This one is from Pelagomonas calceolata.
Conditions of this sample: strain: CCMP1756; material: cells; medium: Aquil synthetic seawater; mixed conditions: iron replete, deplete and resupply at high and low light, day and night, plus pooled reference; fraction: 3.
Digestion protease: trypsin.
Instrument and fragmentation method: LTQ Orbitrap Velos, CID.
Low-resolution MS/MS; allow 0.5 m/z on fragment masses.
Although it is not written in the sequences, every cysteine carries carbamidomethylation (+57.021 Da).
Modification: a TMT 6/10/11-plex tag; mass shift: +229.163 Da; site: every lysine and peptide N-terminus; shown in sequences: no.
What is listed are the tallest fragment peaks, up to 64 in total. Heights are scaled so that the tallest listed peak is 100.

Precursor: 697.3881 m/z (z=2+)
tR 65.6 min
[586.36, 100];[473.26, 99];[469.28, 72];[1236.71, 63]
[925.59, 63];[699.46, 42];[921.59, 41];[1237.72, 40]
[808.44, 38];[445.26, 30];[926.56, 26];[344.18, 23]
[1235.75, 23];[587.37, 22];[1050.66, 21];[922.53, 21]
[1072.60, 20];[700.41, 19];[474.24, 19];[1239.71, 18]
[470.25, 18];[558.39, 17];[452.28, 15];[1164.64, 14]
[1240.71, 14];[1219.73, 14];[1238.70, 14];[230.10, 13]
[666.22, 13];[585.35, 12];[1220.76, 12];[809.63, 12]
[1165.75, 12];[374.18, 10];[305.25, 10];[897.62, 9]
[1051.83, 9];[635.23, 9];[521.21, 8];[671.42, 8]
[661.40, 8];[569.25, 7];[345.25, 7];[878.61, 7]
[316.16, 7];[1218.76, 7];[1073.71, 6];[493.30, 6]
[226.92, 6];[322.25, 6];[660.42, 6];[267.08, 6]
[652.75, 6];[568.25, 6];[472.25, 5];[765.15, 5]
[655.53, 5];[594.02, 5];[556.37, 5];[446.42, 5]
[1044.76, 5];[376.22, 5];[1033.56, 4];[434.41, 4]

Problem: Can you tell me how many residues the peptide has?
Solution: The peptide has 9 residues.

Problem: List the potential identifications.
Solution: NEILPEFFR
Est. probability: 99%

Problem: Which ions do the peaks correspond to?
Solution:
322.25,y2
469.28,y3
808.44,y6
921.59,y7
1050.66,y8
344.18,b1
473.26,b2
586.36,b3
699.46,b4
925.59,b6
1072.60,b7
1219.73,b8
305.25,y2-NH3
1033.56,y8-NH3
568.25,b3-H2O
569.25,b3-NH3
316.16,a1
445.26,a2
558.39,a3
671.42,a4
452.28,y3-NH3 or y7-H2O²⁺
470.25,y3+i
474.24,b2+i
587.37,b3+i
700.41,b4+i
809.63,y6+i
922.53,y7+i
926.56,b6+i
1051.83,y8+i
1073.71,b7+i
1220.76,b8+i

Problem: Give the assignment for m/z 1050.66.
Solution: That's y8 at m/z 1050.66, in other words the last 8 residues (EILPEFFR), charge 1+.

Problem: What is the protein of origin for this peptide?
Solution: TOG domain-containing protein (PCAL00307_LOCUS3721, A0A7S3ZMT2), residues 869 to 877; number of other genes with the same peptide: 1.

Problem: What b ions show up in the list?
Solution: b1, b2, b3, b4, b6, b7 and b8.

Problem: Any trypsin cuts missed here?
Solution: None present.